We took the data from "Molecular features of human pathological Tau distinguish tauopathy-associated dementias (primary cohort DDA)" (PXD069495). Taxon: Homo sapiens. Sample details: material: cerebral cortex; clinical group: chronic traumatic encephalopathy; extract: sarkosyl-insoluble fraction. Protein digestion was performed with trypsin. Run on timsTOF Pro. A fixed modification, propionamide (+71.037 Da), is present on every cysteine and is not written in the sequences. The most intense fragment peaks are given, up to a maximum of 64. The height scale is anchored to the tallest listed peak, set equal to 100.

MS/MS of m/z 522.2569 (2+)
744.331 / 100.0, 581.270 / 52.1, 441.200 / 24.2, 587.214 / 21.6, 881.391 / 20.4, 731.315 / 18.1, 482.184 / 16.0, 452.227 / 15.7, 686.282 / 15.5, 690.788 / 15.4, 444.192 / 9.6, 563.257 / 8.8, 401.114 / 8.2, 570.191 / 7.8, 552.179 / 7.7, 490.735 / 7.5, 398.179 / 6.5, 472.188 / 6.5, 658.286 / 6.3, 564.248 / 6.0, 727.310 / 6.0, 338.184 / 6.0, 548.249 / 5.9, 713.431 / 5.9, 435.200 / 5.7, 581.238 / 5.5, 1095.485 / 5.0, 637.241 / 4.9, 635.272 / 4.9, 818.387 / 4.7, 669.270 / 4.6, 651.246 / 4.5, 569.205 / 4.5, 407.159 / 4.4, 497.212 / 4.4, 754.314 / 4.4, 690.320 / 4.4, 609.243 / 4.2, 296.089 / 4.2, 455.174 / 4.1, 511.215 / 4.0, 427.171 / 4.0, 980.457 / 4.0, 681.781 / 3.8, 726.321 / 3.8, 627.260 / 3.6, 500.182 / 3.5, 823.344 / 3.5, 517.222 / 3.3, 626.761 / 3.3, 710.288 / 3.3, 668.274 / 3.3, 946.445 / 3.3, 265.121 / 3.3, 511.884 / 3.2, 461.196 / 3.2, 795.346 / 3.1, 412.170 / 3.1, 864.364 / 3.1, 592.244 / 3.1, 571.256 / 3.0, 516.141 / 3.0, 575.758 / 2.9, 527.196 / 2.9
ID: PQQDALEDK (prob. 50%)
Observed mass: 1042.499 Da
Annotated peaks: 818.387: y7, 690.320: y6, 946.445: y8